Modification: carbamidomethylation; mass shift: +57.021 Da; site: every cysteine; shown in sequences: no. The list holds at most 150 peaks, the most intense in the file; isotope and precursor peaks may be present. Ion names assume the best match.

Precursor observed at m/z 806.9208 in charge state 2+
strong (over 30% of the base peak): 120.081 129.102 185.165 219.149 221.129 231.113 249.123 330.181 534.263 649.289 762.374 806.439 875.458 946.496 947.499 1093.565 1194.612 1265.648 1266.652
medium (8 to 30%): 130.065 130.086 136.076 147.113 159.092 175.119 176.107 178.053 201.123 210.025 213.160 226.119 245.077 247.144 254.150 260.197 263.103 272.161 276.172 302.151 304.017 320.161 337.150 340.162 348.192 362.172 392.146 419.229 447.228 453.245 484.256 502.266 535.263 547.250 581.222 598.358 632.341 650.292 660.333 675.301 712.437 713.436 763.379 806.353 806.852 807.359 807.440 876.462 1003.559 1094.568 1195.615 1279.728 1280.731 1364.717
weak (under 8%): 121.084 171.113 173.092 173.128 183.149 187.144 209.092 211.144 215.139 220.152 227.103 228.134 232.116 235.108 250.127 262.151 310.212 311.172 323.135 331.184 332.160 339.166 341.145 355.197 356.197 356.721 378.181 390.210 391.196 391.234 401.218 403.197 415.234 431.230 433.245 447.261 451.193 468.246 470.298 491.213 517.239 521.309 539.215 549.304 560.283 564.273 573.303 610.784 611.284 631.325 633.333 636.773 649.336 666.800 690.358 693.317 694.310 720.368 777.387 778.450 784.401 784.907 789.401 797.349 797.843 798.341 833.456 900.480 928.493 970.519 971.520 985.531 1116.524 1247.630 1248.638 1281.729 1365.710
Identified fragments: 120.081 is imm. F | 121.084 is imm. F 13C | 171.113 is int VA | 173.092 is int AT | 173.128 is int TV-28 | 175.119 is y1 | 201.123 is int TV | 221.129 is a2 | 231.113 is b2-18 | 232.116 is b2-18 13C | 249.123 is b2 | 250.127 is b2 13C | 254.150 is int TVA-18 | 272.161 is int TVA | 302.151 is int ATF-18 | 320.161 is int ATF | 330.181 is b3-18 | 331.184 is b3-18 13C | 348.192 is b3 | 390.210 is y3 | 391.196 is int ATFA | 391.234 is a4 | 401.218 is b4-18 | 419.229 is b4 | 433.245 is int TFAL | 447.228 is y4 | 502.266 is b5-18 | 517.239 is y5-17 | 534.263 is y5 | 535.263 is y5 13C | 633.333 is y12^2+ | 649.289 is y6 | 649.336 is b6-18 | 650.292 is y6 13C | 720.368 is b7-18 | 762.374 is y7 | 763.379 is y7 13C | 833.456 is b8-18 | 875.458 is y8 | 876.462 is y8 13C | 928.493 is y9-18 | 946.496 is y9 | 947.499 is y9 13C | 1093.565 is y10 | 1094.568 is y10 13C | 1194.612 is y11 | 1195.615 is y11 13C | 1247.630 is y12-18 | 1248.638 is y12-18 13C | 1265.648 is y12 | 1266.652 is y12 13C | 1364.717 is y13 | 1365.710 is y13 13C
Possible identities: {"FTVATFALLDSGSQR": "99%"}
PTMs: none
Chemical formula: C72H113N19O23
Precursor error: +0.9 ppm
Bonds covered: 12 of 14
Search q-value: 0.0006
Species: Homo sapiens
Residues whose order the peaks leave open: F1-T2, S13-Q14

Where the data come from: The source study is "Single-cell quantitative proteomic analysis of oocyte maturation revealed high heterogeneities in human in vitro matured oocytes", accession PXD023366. The sample derives from Homo sapiens. Sample conditions: material: oocyte (single cell); time: germinal vesicle stage; treatment: none (immature). Cleavage enzyme: trypsin. Spectra were recorded on Q Exactive HF using HCD fragmentation.